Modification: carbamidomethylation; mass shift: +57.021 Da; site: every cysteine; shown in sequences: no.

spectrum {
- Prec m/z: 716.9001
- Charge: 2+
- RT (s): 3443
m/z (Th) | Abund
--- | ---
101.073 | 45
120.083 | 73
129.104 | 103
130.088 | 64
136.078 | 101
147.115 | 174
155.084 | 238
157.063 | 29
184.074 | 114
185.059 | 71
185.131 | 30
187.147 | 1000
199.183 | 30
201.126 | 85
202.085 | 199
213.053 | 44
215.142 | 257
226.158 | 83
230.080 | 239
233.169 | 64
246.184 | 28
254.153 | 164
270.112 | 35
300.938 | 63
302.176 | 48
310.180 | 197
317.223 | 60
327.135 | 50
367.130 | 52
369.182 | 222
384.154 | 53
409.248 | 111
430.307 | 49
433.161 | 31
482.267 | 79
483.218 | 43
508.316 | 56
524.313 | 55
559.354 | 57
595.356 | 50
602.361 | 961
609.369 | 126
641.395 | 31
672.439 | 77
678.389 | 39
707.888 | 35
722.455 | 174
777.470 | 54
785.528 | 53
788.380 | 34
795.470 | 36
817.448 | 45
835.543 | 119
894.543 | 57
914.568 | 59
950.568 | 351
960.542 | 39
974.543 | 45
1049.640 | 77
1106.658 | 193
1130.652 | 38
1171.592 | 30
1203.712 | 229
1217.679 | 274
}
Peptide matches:
1. NDPGVDILTVVYK 99%
Modified residues: none
Elemental formula: C65H105N15O21
Theoretical neutral mass: 1431.7609 Da
Bond coverage: 11 of 12
Protein match: Ribonuclease R (rnr, A0A5F0MHQ2)
Location: 219-231
Stretches of unproven order: N1-D2
Peak labels: 129.104 -> y1-H2O | 130.088 -> y1-NH3 | 136.078 -> imm(Y) | 147.115 -> y1 | 155.084 -> PG internal | 187.147 -> LT-CO internal | 201.126 -> TV internal | 202.085 -> a2 | 213.053 -> b2-NH3 | 215.142 -> LT internal | 230.080 -> b2 | 254.153 -> PGV internal | 270.112 -> DPG internal | 310.180 -> y2 | 327.135 -> b3 | 367.130 -> b4-NH3 | 369.182 -> DPGV internal | 384.154 -> b4 | 409.248 -> y3 | 482.267 -> PGVDI internal | 508.316 -> y4 | 595.356 -> PGVDIL internal | 602.361 -> y11++ | 609.369 -> y5 | 707.888 -> p-H2O++ | 722.455 -> y6 | 835.543 -> y7 | 950.568 -> y8 | 1049.640 -> y9 | 1106.658 -> y10 | 1203.712 -> y11

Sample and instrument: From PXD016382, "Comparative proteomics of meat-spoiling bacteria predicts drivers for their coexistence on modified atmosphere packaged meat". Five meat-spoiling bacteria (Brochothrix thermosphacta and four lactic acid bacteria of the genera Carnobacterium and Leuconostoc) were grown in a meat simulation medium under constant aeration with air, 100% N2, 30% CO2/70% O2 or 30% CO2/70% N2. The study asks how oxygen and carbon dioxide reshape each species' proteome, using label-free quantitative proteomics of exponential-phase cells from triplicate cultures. Sample conditions: material: bacterial cells; medium: meat simulation medium; time: exponential growth phase. The peptides result from digestion with trypsin. The fragmentation method was HCD, and the measurements were made on Q Exactive HF-X.